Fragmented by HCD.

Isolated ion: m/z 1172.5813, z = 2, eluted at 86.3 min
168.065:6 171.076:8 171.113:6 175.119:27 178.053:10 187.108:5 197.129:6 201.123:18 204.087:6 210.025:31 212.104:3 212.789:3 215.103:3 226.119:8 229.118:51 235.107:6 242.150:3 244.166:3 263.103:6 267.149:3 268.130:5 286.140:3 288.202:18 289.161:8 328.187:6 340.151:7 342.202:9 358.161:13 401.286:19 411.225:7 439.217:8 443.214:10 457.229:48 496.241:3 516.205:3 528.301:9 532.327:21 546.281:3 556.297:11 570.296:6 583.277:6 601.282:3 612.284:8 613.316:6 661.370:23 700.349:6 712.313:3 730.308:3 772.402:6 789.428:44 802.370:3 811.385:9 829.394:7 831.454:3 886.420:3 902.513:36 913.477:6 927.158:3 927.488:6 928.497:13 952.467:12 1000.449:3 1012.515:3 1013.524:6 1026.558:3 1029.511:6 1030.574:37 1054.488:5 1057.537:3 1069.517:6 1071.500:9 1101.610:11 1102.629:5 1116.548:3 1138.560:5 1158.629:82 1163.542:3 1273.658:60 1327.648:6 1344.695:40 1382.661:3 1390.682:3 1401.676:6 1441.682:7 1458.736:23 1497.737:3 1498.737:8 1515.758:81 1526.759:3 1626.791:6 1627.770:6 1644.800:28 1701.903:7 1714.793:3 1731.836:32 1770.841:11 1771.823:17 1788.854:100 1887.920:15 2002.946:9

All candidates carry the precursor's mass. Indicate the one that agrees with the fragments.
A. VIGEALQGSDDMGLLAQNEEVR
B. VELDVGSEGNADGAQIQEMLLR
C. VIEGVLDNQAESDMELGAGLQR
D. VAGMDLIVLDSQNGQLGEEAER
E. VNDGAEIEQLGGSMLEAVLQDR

VELDVGSEGNADGAQIQEMLLR, choice B. Matched b and y ions: 1 for A, 29 for B, 3 for C, 3 for D and 4 for E.

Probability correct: 99%
Fragment matches: y1 = 175.119; DV-CO internal = 187.108; a2 = 201.123; DV internal = 215.103; b2 = 229.118; QI internal = 242.150; y2 = 288.202; LDV internal = 328.187; ELD-H2O internal = 340.151; b3 = 342.202; ELD internal = 358.161; y3 = 401.286; b4-H2O = 439.217; b4 = 457.229; a5 = 528.301; y4 = 532.327; b5 = 556.297; b6 = 613.316; y5 = 661.370; b7 = 700.349; y6-NH3 = 772.402; y6 = 789.428; b8-H2O = 811.385; b8 = 829.394; b9 = 886.420; y7 = 902.513; b10 = 1000.449; y8 = 1030.574; b11 = 1071.500; y9 = 1101.610; y10 = 1158.629; y11 = 1273.658; y12 = 1344.695; y13 = 1458.736; y14-H2O = 1497.737; y14-NH3 = 1498.737; y14 = 1515.758; y15-H2O = 1626.791; y15-NH3 = 1627.770; y15 = 1644.800; y16-NH3 = 1714.793; y16 = 1731.836; y17-H2O = 1770.841; y17-NH3 = 1771.823; y17 = 1788.854; y18 = 1887.920; y19 = 2002.946